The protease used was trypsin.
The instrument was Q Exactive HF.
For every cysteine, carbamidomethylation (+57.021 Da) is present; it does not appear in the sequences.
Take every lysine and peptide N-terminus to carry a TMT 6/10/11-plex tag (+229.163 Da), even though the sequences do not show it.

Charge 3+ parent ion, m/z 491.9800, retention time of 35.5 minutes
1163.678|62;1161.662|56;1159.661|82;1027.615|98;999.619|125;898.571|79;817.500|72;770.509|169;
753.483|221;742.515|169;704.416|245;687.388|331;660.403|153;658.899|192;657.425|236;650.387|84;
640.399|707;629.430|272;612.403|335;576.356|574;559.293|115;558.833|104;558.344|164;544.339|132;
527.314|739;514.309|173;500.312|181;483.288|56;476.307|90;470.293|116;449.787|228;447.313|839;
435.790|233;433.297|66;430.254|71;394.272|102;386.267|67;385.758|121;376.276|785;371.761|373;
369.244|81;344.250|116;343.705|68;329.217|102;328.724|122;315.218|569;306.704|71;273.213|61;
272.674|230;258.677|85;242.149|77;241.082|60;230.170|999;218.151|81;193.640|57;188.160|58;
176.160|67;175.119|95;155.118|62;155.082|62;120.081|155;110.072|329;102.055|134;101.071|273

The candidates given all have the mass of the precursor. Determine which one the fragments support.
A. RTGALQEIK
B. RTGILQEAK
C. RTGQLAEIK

B (RTGILQEAK). Matches (b and y ions) = 5 for A, 17 for B and 5 for C.

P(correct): 99%
Fragment annotation:
101.071: immonium Q
102.055: immonium E
193.640: b1 2+
230.170: tag ion
242.149: internal LQ
272.674: b3 2+
329.217: b4 2+
343.705: y4-H2O 2+
376.276: y1
385.758: b5 2+
386.267: b1
447.313: y2
449.787: b6 2+
470.293: b2-NH3
514.309: b7 2+
527.314: b3-NH3
544.339: b3
558.344: y3-H2O
576.356: y3
629.430: a4
640.399: b4-NH3
657.425: b4
687.388: y4-NH3
704.416: y4
742.515: a5
753.483: b5-NH3
770.509: b5
817.500: y5
898.571: b6
999.619: a7
1027.615: b7